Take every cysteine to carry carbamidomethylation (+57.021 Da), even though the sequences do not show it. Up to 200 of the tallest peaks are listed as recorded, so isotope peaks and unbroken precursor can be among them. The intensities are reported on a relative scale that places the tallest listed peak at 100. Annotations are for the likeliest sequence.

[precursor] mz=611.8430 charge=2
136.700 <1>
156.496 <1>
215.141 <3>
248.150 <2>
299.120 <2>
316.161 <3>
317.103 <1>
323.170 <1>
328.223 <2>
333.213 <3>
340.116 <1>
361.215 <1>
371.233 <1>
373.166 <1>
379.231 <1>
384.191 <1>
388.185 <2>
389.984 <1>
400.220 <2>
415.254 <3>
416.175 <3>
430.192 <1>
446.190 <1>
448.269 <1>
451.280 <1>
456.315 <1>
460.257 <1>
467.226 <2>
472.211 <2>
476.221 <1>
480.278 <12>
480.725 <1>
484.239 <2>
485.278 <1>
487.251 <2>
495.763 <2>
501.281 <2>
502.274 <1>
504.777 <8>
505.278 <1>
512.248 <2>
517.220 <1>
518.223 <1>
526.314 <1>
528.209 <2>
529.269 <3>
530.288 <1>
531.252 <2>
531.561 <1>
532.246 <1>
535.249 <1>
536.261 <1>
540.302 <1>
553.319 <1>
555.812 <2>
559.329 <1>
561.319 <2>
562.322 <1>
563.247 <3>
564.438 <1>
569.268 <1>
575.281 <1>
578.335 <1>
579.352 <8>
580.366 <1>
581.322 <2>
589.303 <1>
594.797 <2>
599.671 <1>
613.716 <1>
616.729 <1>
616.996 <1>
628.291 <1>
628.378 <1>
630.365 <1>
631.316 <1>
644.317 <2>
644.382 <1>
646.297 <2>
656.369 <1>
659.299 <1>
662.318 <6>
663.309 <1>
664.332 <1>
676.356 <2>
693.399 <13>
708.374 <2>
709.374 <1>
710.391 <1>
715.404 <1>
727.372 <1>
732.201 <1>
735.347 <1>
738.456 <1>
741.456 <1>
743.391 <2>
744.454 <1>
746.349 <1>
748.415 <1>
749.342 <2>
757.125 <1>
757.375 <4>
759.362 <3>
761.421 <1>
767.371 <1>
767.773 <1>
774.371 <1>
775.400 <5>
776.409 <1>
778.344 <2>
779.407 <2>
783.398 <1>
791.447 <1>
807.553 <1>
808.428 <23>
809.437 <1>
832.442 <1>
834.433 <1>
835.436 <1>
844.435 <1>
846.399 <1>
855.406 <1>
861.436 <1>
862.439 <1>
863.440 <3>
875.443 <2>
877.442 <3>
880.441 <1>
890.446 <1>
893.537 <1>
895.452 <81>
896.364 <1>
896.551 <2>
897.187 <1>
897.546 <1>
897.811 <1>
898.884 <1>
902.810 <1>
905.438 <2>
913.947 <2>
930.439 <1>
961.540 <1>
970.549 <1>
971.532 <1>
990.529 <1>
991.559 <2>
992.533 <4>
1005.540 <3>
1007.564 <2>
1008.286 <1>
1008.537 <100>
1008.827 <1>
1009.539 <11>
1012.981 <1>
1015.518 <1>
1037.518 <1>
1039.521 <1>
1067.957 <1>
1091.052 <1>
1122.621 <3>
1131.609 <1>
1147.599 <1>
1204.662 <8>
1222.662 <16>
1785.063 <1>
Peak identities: b2 at 215.141 | b3 at 328.223 | y3 at 333.213 | b4 at 415.254 | SDNV internal at 416.175 | LSDN internal at 430.192 | NVFV internal at 460.257 | y4 at 480.278 | y9-H2O^2 at 495.763 | y9^2 at 504.777 | y9^2 iso1 at 505.278 | b5 at 530.288 | y10^2 at 561.319 | y5 at 579.352 | b6 at 644.317 | y6-NH3 at 676.356 | y6 at 693.399 | a7 at 715.404 | b7 at 743.391 | y7 at 808.428 | y7 iso1 at 809.437 | y8-H2O at 877.442 | b8 at 890.446 | y8 at 895.452 | b9-H2O at 971.532 | y9-H2O at 990.529 | y9 at 1008.537 | y9 iso1 at 1009.539 | prec at 1222.662
Peptide call: TLLSDNVFVSK - confident
Modified residues: none | Chemical formula: C55H91N13O18 | Calculated mass: 1221.6605 Da | Mass error: +8.9 ppm | Explained intensity: 64% | Bonds covered: 8 of 10 | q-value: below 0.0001 | Observed mass: 1221.671 Da | Residues whose order the peaks leave open: V9-K11

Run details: In terms of species, the sample is from Phytophthora nicotianae. Sample conditions: material: zoospore flagella membrane fraction; time: zoospore stage; medium: V8 liquid medium, then 2% water agar for 7 days, zoospores released in water; extract: membrane-enriched (Mem-PER), SDS-PAGE gel band in-gel tryptic digest. The digestion used trypsin. Acquisition was done on timsTOF Pro.